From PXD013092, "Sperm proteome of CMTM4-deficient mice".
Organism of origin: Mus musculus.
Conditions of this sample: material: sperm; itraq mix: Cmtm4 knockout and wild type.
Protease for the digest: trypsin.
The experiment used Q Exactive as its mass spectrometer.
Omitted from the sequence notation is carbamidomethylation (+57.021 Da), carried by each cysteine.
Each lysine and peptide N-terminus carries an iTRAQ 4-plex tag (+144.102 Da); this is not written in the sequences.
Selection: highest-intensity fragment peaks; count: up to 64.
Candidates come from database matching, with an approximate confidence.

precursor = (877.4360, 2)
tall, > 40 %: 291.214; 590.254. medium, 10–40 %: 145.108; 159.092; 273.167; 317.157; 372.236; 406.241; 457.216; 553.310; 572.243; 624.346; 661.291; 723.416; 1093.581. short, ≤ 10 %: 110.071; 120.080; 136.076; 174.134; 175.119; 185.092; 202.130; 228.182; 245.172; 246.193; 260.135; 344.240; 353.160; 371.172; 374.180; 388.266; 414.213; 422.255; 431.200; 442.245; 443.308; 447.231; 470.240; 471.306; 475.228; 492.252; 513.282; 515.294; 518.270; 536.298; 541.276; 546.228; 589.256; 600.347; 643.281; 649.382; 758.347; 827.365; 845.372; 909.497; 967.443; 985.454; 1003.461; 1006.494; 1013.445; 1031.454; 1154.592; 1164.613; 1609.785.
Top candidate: GDGTDAPSWVAFDK
P(correct): 0.99
Lower-ranked matches: none
Modified residues: only the fixed ones
Elemental formula: C73[13C]6H116N18[15N]2O25
Calculated monoisotopic mass: 1752.8562 Da
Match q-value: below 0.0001
Protein: EF-hand domain-containing family member C2 (Efhc2, Q9D485)
Protein positions: 63-76
Order taken from the database: none
Peaks accounted for: 590.254 -> b5, 291.214 -> y1, 624.346 -> y4, 661.291 -> b6, 553.310 -> y3, 145.108 -> cleaved tag, 317.157 -> b2, 406.241 -> y2, 1093.581 -> y8, 723.416 -> y5, 159.092 -> immonium W, 572.243 -> b5-18, 457.216 -> b4-18, 374.180 -> b3, 475.228 -> b4, 202.130 -> b1, 845.372 -> b8, 827.365 -> b8-18, 1003.461 -> a9, 371.172 -> int. PSW, 1164.613 -> y9, 447.231 -> a4, 174.134 -> a1, 353.160 -> int. PSW-18, 909.497 -> y6, 1031.454 -> b9, 470.240 -> int. PSWV, 541.276 -> int. PSWVA, 643.281 -> b6-18, 185.092 -> int. PS, 120.080 -> immonium F, 758.347 -> b7, 1013.445 -> b9-18